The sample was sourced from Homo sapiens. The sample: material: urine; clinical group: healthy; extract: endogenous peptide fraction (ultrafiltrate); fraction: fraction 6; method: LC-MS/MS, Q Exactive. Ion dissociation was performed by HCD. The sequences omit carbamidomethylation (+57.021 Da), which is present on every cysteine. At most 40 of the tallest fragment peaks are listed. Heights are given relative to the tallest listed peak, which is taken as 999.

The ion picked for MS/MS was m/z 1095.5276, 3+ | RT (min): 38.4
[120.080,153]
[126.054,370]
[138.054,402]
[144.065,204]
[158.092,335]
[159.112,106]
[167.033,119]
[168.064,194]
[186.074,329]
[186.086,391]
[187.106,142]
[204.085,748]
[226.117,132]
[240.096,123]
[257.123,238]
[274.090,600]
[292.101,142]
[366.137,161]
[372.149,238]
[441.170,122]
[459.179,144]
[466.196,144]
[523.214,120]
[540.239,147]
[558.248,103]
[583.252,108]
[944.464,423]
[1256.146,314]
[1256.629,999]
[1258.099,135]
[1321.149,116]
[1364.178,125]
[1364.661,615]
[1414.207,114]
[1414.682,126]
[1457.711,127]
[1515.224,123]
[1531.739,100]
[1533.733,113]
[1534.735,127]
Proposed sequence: NAADSVSEPSESTGPIIVKDDVEPPRVMMDV - 60%; else anything else - 40%
Precursor neutral mass: 3283.561 Da
Fragment matches:
ion	m/z
a2	158.09
b2	186.09
b3-17	240.10
b3	257.12
b4	372.15
b5-18	441.17
b5	459.18
b6-18	540.24
b6	558.25
y8	944.46